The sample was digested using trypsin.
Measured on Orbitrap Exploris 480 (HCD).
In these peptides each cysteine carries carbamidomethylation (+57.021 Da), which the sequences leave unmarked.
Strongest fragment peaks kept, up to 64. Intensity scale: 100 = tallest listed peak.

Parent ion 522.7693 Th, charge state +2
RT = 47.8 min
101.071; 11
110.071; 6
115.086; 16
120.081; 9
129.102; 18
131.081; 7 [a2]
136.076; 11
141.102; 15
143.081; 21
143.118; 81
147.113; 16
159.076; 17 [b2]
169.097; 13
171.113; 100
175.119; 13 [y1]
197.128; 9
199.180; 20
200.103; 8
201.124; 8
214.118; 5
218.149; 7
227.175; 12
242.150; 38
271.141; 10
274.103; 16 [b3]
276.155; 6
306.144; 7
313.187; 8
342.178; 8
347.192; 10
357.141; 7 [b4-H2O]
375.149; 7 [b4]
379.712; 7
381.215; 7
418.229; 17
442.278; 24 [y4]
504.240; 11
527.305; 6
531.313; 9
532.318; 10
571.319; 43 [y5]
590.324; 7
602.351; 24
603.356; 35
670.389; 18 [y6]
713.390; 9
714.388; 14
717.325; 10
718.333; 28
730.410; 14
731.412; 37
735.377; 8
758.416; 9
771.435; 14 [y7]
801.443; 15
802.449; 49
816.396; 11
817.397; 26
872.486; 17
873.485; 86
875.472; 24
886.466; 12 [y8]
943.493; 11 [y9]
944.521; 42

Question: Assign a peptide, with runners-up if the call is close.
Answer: TGDTVEGPIR
ID confidence: almost certain
Looks chimeric with: VAAAQALAAEK [z=2] - y1 = 147.113; b2 = 171.113; b3 = 242.150; y2 = 276.155; b4 = 313.187; y3 = 347.192; y4 = 418.229; y5 = 531.313; y6 = 602.351; y7 = 730.410; y8 = 801.443; y9 = 872.486